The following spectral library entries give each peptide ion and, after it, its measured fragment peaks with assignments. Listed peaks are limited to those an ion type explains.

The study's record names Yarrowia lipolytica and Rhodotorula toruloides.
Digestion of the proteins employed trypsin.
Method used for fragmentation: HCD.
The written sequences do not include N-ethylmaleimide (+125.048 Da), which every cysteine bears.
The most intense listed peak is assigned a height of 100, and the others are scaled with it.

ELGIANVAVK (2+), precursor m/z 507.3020
129.101: 5 (y1-H2O)
130.086: 3 (y1-NH3)
143.117: 21 (internal-LG-CO)
147.112: 12 (y1)
171.112: 4 (internal-LG)
214.118: 2 (internal-NV)
215.138: 43 (a2)
225.122: 16 (b2-H2O)
243.133: 9 (b2)
246.180: 5 (y2)
285.155: 4 (internal-ANV)
300.155: 6 (b3)
317.218: 8 (y3)
356.193: 5 (internal-GIAN)
357.728: 3 (y7++)
395.228: 9 (b4-H2O)
416.286: 3 (y4)
466.264: 3 (b5-H2O)
530.329: 18 (y5)
601.367: 100 (y6)
679.377: 4 (b7-H2O)
714.451: 9 (y7)
771.472: 72 (y8)
Confidence: 99%